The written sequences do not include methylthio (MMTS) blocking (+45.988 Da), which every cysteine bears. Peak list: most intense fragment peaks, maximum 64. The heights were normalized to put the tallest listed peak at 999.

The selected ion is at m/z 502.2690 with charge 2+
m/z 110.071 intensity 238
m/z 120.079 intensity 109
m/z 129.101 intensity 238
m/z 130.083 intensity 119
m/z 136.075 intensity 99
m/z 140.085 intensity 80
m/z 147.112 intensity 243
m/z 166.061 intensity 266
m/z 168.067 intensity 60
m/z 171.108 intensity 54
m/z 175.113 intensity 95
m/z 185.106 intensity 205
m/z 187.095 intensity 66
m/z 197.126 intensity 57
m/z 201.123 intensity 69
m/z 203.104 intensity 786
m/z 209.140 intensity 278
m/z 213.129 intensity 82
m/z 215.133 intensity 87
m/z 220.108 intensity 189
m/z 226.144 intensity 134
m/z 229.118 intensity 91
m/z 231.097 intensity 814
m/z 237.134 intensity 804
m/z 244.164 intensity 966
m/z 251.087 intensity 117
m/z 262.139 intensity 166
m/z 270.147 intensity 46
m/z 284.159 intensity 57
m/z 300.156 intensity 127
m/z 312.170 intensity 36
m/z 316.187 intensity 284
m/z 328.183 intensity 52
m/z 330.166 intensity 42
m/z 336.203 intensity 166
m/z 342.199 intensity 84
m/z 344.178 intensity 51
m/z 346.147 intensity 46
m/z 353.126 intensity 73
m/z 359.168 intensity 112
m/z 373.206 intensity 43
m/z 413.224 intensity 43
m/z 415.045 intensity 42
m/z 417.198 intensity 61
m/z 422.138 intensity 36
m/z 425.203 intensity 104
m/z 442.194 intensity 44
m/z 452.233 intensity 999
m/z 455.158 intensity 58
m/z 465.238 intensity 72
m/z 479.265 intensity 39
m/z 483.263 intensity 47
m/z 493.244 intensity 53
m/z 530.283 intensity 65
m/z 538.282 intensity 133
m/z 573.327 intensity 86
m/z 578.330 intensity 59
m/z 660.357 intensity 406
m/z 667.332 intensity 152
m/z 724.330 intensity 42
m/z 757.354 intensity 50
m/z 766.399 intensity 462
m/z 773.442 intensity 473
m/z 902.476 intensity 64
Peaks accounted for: y2 = 244.164, b2 = 231.097, a2 = 203.104, y7 = 773.442, y6 = 660.357, a3 = 316.187, y1 = 147.112, y1-H2O = 129.101, y5 = 573.327, y8 = 902.476, internal STID = 417.198, b3 = 344.178, internal EIS = 330.166
Possible identities:
  TEISTIDPK 99%
Mods: none
Calculated monoisotopic mass: 1002.5233 Da
Cleavages seen: 6 of 8
Source protein: Transthyretin-like family protein (HPBE_LOCUS11644, A0A183FU24)
Protein's organism: Heligmosomoides polygyrus
Residues whose order the peaks leave open: T5-D7

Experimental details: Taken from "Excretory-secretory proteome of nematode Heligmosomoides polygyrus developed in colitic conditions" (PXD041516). Sample from Heligmosomoides polygyrus bakeri. Experimental condition: material: excretory-secretory products; time: L4 stage (6 days post infection). Digestion: trypsin. MS instrument: LTQ Orbitrap Elite.